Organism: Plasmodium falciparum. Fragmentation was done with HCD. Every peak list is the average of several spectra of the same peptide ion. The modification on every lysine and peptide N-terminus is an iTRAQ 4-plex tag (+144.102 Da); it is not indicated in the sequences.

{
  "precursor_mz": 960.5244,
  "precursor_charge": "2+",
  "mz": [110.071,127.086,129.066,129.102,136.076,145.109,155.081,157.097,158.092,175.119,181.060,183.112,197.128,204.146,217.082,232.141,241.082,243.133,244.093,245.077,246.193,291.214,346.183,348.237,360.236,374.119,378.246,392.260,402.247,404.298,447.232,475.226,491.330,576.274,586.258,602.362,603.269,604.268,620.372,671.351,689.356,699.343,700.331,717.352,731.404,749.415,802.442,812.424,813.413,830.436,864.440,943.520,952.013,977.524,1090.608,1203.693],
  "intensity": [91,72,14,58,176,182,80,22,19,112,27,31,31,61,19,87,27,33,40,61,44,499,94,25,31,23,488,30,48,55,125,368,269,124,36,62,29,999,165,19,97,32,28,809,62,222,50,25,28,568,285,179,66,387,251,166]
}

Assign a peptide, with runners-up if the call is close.
1) SNEELLIIDEELSK | 0.99

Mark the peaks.
145.109 is intact tag | 204.146 is a1 | 217.082 is DE-CO internal | 232.141 is b1 | 243.133 is EL internal | 244.093 is NE internal | 245.077 is DE internal | 291.214 is y1 | 346.183 is b2 | 360.236 is y2-H2O | 374.119 is DEE internal | 378.246 is y2 | 447.232 is a3 | 475.226 is b3 | 491.330 is y3 | 576.274 is a4 | 586.258 is b4-H2O | 602.362 is y4-H2O | 604.268 is b4 | 620.372 is y4 | 689.356 is a5 | 699.343 is b5-H2O | 700.331 is b5-NH3 | 717.352 is b5 | 731.404 is y5-H2O | 749.415 is y5 | 802.442 is a6 | 812.424 is b6-H2O | 813.413 is b6-NH3 | 830.436 is b6 | 864.440 is y6 | 943.520 is b7 | 952.013 is precursor-NH3^2 | 977.524 is y7 | 1090.608 is y8 | 1203.693 is y9

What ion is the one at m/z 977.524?
Peak m/z 977.524 -> y7: the last 7 residues (IDEELSK), charge 1+.